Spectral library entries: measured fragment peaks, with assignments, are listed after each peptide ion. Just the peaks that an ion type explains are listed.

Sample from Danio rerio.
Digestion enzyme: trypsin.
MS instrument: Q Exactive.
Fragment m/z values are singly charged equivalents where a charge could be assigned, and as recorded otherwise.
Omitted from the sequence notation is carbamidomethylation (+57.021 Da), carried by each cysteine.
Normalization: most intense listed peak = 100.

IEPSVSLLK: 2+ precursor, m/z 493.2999
102.055: 19 = immonium E
129.102: 42 = y1-H2O
130.086: 21 = y1-NH3
147.113: 41 = y1
215.139: 85 = a2
243.133: 28 = b2
260.197: 13 = y2
284.159: 16 = int. PSV
460.315: 8 = y4
646.413: 18 = y6
743.466: 100 = y7
Confidence: 99%

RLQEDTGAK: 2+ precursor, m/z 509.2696
129.102: 14 = y1-H2O
130.086: 11 = y1-NH3
147.113: 14 = y1
218.150: 4 = y2
275.171: 3 = y3
363.183: 1 = b6-H2O²⁺
376.218: 13 = y4
500.265: 2 = p-H2O²⁺
527.296: 1 = b4
625.294: 1 = b5-NH3
642.319: 19 = b5
743.359: 1 = b6
800.386: 10 = b7
843.432: 10 = y8-H2O
871.421: 11 = b8
1017.531: 100 = p
Confidence: 99%

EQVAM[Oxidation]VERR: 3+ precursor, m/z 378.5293
102.055: 9 = a1
166.113: 16 = y2²⁺
175.119: 19 = y1
240.097: 28 = b2-H2O
331.219: 7 = y2
443.238: 4 = y3-NH3
542.303: 5 = y4-NH3
559.328: 7 = y4
642.368: 12 = y5-CH4SO
706.366: 15 = y5
713.405: 100 = y6-CH4SO
777.402: 74 = y6
812.473: 91 = y7-CH4SO
876.472: 55 = y7
987.505: 20 = y8-NH3
Confidence: 99%

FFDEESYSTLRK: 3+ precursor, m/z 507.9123
102.055: 4 = immonium E
120.081: 100 = immonium F
129.102: 6 = y1-H2O
130.086: 3 = y1-NH3
136.076: 21 = immonium Y
147.113: 7 = y1
189.087: 5 = int. ST
199.071: 3 = int. ES-H2O
217.081: 11 = int. ES
235.107: 3 = int. FD-CO
245.077: 12 = int. DE
263.103: 6 = int. FD
267.149: 19 = a2
374.119: 4 = int. DEE
517.345: 5 = y4
604.377: 16 = y5
767.441: 10 = y6
854.473: 17 = y7
965.502: 4 = y8-H2O
983.512: 6 = y8
1094.549: 4 = y9-H2O
1112.561: 4 = y9
1227.582: 10 = y10
1374.650: 7 = y11
Confidence: 99%